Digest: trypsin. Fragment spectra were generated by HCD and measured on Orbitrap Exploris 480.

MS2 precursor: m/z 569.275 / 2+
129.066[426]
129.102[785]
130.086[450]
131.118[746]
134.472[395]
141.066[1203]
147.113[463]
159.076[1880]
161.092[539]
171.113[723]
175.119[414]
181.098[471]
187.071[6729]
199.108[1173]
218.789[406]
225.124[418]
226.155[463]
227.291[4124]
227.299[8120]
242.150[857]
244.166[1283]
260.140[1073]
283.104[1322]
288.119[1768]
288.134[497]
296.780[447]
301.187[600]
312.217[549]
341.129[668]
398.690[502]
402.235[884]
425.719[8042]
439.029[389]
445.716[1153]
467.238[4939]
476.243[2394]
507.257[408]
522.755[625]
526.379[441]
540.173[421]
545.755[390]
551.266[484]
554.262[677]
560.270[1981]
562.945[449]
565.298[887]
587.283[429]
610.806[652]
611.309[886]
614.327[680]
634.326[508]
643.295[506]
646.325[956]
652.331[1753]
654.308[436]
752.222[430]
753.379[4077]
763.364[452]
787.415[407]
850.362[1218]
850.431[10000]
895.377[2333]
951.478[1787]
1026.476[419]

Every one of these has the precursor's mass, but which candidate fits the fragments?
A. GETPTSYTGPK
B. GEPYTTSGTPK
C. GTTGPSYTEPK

Pick A, GETPTSYTGPK.

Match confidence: 99%
Identified fragments: 129.102 [y1-H2O], 130.086 [y1-NH3], 147.113 [y1], 159.076 [a2], 171.113 [internal TP-CO], 181.098 [internal TP-H2O], 187.071 [b2], 199.108 [internal TP], 226.155 [y2-H2O], 244.166 [y2], 288.119 [b3], 301.187 [y3], 402.235 [y4], 425.719 [y8 2+], 467.238 [y9-H2O 2+], 476.243 [y9 2+], 560.270 [precursor-H2O 2+], 565.298 [y5], 634.326 [y6-H2O], 652.331 [y6], 753.379 [y7], 850.431 [y8], 951.478 [y9]